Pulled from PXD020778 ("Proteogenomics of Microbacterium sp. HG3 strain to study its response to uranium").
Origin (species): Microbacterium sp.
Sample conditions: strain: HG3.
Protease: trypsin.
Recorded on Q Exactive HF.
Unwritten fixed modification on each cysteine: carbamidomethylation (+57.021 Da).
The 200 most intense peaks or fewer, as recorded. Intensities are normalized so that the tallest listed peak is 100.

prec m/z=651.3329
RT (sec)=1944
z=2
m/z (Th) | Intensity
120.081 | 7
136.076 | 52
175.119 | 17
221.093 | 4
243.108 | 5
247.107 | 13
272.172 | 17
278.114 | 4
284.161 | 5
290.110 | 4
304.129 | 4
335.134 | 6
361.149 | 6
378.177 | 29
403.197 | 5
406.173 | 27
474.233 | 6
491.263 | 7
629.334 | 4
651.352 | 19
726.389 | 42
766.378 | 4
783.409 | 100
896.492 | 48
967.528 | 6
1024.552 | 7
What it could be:
1. GGYGAIGPGNSVPR - 99%
Mass error: -0.9 ppm
Bonds covered: 8 of 13
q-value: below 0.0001
Labelled peaks: 136.076 is imm Y | 175.119 is y1 | 221.093 is int(GY) | 272.172 is y2 | 278.114 is b3 | 284.161 is int(SVP) | 335.134 is b4 | 378.177 is a5 | 406.173 is b5 | 629.334 is y6 | 726.389 is y7 | 766.378 is y8-NH3 | 783.409 is y8 | 896.492 is y9 | 967.528 is y10 | 1024.552 is y11